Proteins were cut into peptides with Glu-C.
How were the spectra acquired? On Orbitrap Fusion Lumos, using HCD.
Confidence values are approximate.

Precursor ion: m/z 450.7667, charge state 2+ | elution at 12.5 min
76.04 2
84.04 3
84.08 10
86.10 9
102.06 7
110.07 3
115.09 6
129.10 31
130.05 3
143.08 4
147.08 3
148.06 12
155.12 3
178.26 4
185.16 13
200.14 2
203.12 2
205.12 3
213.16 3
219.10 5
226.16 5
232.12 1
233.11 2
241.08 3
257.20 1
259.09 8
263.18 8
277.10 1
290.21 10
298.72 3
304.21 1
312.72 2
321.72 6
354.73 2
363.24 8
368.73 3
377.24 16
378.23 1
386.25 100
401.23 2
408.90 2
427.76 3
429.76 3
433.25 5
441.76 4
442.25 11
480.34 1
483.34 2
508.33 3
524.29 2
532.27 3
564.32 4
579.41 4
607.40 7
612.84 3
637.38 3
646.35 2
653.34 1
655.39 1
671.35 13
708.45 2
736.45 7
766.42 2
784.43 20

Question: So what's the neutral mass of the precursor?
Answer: Taking the proton mass 1.00728 off the m/z and then multiplying by 2 gives 899.519 Da.

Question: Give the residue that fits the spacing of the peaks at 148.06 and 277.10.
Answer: Taking the difference yields 129.04, in agreement with glutamate (E), residue mass 129.04.

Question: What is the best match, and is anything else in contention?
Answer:
* VLRRVEE, 99%

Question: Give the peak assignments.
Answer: 784.43 is y6-NH3, 377.24 is b6(2+), 185.16 is a2, 671.35 is y5-NH3, 148.06 is y1, 442.25 is parent-NH3(2+), 86.10 is immonium L/I, 259.09 is y2-H2O, 263.18 is b4(2+), 736.45 is b6-NH3, 607.40 is b5-NH3, 102.06 is immonium E, 441.76 is parent-H2O(2+), 508.33 is b4-NH3, 368.73 is b6-NH3(2+), 532.27 is y4, 213.16 is b2, 84.04 is immonium E-H2O, 130.05 is y1-H2O, 312.72 is b5(2+), 401.23 is y6(2+), 277.10 is y2, 304.21 is b5-NH3(2+)

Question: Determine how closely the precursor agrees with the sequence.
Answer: The expected m/z is 450.7667, making the error 0.0 ppm.